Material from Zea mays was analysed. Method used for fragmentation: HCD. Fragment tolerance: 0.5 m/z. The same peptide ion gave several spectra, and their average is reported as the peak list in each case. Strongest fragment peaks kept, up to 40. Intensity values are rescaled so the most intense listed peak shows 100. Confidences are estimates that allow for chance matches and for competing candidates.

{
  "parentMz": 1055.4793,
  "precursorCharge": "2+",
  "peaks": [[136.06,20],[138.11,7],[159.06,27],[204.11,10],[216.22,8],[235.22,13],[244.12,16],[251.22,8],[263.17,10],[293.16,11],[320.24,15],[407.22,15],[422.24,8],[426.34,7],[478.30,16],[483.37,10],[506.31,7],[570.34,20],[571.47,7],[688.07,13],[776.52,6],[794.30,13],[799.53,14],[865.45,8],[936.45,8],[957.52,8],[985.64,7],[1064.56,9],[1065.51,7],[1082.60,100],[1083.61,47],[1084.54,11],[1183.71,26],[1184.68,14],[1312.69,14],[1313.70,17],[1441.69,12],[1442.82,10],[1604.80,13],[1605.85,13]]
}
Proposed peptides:
  VYGWYEETPGETQSGHAAK | almost certain, 99%
Mods: none
Chemical formula: C94H132N24O32
Calculated mass: 2108.9439 Da
Bond coverage: 12 of 18
Order not fixed by the main ion series: V1-Y2, G10-E11, T12-Q13, H16-K19
Matched peaks: Imm-Y 136.06, Imm-W 159.06, a2 235.22, b2 263.17, b3 320.24, y4 426.34, a4 478.30, y5 483.37, b4 506.31, y6 570.34, y6 13C 571.47, y8 799.53, y10 985.64, y11-H2O 1064.56, y11 1082.60, y11 13C 1083.61, y12 1183.71, y12 13C 1184.68, y13 1312.69, y14 1441.69, y14 13C 1442.82, y15 1604.80, y15 13C 1605.85